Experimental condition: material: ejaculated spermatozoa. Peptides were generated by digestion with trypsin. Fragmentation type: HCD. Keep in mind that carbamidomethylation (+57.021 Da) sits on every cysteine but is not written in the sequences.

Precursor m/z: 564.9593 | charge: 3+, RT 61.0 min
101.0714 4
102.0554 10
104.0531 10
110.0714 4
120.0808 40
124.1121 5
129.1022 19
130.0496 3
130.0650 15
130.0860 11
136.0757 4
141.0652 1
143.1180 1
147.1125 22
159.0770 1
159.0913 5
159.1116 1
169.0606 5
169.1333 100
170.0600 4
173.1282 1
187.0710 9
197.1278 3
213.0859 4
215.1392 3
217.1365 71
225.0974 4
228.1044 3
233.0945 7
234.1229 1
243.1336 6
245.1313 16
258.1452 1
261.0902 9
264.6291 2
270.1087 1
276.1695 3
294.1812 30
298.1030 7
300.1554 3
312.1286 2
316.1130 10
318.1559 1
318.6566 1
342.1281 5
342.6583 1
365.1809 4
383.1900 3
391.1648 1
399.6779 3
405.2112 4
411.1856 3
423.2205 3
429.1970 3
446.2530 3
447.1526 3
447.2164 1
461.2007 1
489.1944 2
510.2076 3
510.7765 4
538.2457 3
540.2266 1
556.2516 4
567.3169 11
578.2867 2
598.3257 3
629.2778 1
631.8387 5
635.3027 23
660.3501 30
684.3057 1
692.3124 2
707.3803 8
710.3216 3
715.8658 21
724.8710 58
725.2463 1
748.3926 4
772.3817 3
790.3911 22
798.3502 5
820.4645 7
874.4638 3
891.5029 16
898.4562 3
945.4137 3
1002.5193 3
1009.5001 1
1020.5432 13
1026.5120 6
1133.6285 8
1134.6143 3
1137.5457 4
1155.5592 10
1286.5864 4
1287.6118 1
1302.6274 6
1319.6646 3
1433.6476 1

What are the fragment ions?
| m/z | ion |
|---|---|
| 147.1125 | y1 +K |
| 294.1812 | y2 +F |
| 423.2205 | y3 +E |
| 707.3803 | y5 +RQ |
| 820.4645 | y6 +L |
| 891.5029 | y7 +A |
| 446.2530 | y7 2+ |
| 1020.5432 | y8 +E |
| 510.7765 | y8 2+ |
| 1133.6285 | y9 +L |
| 567.3169 | y9 2+ |
| 631.8387 | y10 2+ +E |
| 660.3501 | y11 2+ +G |
| 724.8710 | y12 2+ +E |
| 790.3911 | y13 2+ +M |
| 245.1313 | b2 +LM |
| 129.1022 | y1-H2O |
| 130.0860 | y1-NH3 |
| 276.1695 | y2-H2O |
| 405.2112 | y3-H2O |
| 715.8658 | y12-H2O 2+ |
| 217.1365 | a2 |
| 159.0770 | internal EG-CO |
| 169.0606 | internal EG-H2O |
| 187.0710 | internal EG |
| 215.1392 | internal EL-CO |
| 233.0945 | internal ME-CO |
| 243.1336 | internal EL |
| 261.0902 | internal ME |
| 298.1030 | internal EGE-H2O |
| 300.1554 | internal GEL |
| 316.1130 | internal EGE |
| 429.1970 | internal EGEL |
| 447.1526 | internal MEGE |
| 101.0714 | imm Q |
| 102.0554 | imm E |
| 104.0531 | imm M |
| 120.0808 | imm F |

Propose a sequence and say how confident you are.
LMEGELEALRQEFK (near certain)

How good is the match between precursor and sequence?
That is an error of +0.5 ppm, since the calculated m/z is 564.9590.

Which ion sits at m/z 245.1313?
mz=245.1313; ion=b2; description=the first 2 residues (LM), charge 1+